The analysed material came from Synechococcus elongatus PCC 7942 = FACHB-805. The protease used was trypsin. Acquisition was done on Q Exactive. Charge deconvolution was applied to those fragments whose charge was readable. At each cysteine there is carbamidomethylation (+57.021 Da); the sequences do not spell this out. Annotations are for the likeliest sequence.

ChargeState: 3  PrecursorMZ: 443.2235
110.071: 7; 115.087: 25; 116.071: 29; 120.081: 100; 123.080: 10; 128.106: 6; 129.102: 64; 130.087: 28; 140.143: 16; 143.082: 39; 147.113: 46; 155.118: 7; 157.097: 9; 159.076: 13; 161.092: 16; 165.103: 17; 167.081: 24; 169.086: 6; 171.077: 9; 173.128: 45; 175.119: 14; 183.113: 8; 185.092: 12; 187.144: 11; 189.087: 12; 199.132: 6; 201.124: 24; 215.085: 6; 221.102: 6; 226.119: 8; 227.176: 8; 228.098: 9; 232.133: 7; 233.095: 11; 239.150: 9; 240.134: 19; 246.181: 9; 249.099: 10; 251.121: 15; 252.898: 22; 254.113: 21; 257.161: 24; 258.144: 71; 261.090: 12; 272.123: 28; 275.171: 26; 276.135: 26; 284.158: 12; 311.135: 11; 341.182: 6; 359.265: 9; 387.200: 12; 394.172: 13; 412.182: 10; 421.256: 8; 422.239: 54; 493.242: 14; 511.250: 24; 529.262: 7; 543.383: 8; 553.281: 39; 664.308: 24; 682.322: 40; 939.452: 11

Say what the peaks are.
  120.081 Imm-F
  129.102 y1-H2O+
  130.087 y1-NH3+
  147.113 y1+
  157.097 int. GV
  159.076 int. TG
  161.092 a2+
  171.077 b2-H2O+
  173.128 int. TV-CO
  183.113 int. TV-H2O
  189.087 b2+
  201.124 int. TV
  233.095 int. EM-CO
  257.161 y2-H2O+
  258.144 y2-NH3+
  261.090 int. EM
  272.123 b3-H2O+
  275.171 y2+
  276.135 int. FQ
  422.239 y3+
  511.250 y9-NH3++
  529.262 b6-H2O+
  553.281 y4+
  664.308 y5-H2O+
  682.322 y5+
  939.452 y8+

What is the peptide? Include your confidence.
#1 STTVTGVEMFQK, probability 0.99

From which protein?
Elongation factor Tu (tuf, P33171), residues 263 to 274.

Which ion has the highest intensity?
mz=120.081; ion=Imm-F; description=the immonium ion of phenylalanine